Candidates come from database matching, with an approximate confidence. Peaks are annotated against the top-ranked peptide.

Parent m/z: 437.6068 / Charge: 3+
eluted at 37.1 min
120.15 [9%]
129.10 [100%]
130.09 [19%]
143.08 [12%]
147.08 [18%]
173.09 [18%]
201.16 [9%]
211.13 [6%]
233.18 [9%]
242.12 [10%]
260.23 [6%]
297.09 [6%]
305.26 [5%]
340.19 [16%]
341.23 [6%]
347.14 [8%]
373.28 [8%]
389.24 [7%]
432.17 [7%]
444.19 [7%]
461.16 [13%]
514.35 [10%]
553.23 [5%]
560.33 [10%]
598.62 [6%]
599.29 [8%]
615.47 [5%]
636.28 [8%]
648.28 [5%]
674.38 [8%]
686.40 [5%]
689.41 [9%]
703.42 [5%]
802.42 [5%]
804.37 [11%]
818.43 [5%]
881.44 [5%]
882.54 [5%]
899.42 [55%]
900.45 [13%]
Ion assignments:
y1+	147.08
y3+	347.14
y4+	461.16
y5+	560.33
y6+	689.41
y7+	802.42
y8+	899.42
y9++	514.35
y11++	599.29
y1-H2O+	129.10
y4-NH3+	444.19
y8-H2O+	881.44
a2+	143.08
y8+ isotope	900.45
Best hit: LGLKPLEVNTVK
Assignment confidence: 0.99
Precursor mass error: +1.2 ppm
Bonds covered: 9 of 11
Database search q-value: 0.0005
From protein: MGC53679 protein (sart1.S, Q7ZYC1)
Protein's organism: Xenopus laevis
Observed mass: 1309.799 Da
Order taken from the database: G2-L3, T10-V11

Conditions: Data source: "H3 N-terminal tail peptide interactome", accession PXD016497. Species sampled: Xenopus laevis. Sample conditions: material: egg extract; extract: biotinylated H3.3 N-terminal tail peptide pull-down, streptavidin beads. The digestion used trypsin. MS2 spectra: HCD, acquired on Orbitrap Fusion. Fragment masses are of low resolution, good to about 0.5 m/z.